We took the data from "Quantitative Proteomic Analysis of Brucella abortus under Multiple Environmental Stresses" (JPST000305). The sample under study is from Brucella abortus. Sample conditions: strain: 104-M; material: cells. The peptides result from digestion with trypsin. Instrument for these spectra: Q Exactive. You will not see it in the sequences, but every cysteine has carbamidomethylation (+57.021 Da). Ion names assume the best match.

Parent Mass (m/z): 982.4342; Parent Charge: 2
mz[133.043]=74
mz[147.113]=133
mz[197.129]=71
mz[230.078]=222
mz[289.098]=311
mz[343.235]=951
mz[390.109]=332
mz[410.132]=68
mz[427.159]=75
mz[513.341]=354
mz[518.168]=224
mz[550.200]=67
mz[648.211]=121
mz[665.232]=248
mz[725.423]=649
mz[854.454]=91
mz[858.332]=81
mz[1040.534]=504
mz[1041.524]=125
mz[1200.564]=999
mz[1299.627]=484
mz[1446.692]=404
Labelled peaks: 147.113 y1 +K, 343.235 y3 +PV, 513.341 y5 +GL, 725.423 y7 +PD, 854.454 y8 +E, 1040.534 y10 +GE, 1200.564 y11 +C, 1299.627 y12 +V, 1446.692 y13 +F, 230.078 b2 +DN, 390.109 b3 +C, 518.168 b4 +Q, 665.232 b5 +F, 648.211 b5-NH3, 197.129 int(PV), 289.098 int(CQ), 133.043 imm C(cam)
Top hit: DNCQFVCGEEPDGLPVK
Confidence: very high
Elemental formula: C82H126N22O30S2
Precursor error: +4.4 ppm
Bonds covered: 11 of 16
Protein match: Ubiquinone biosynthesis protein UbiV (ubiV, Q577A5)
Organism: Brucella abortus